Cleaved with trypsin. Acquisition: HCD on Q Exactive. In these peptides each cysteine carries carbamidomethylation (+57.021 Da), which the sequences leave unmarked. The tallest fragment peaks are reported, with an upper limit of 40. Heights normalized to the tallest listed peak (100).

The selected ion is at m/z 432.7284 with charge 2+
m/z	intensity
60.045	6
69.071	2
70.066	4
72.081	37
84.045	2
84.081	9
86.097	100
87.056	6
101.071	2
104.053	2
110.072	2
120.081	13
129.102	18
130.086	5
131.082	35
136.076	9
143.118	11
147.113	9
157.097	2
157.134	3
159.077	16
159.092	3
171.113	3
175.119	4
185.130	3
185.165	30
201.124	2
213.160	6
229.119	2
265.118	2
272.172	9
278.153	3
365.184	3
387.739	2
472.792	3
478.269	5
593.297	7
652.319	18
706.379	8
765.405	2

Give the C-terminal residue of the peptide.
Lysine (K).

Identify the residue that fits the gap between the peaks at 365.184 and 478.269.
The observed gap, 113.085, agrees with the residue mass of leucine or isoleucine (L/I), 113.084.

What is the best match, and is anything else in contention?
1. SALDLSMK (prob. 0.99)

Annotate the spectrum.
60.045 a1; 84.081 immonium K-NH3; 86.097 immonium L/I; 104.053 immonium M; 129.102 y1-H2O; 130.086 y1-NH3; 131.082 a2; 147.113 y1; 157.134 AL-CO internal; 159.077 b2; 185.130 AL internal; 201.124 LS internal; 229.119 LD internal; 278.153 y2; 365.184 y3; 478.269 y4; 593.297 y5; 706.379 y6

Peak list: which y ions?
y1, y2, y3, y4, y5 and y6.

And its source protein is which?
Phosphoglucomutase-2 (NEMVEDRAFT_v1g163252, A7RVP4), residues 297 to 304.

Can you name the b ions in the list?
b2.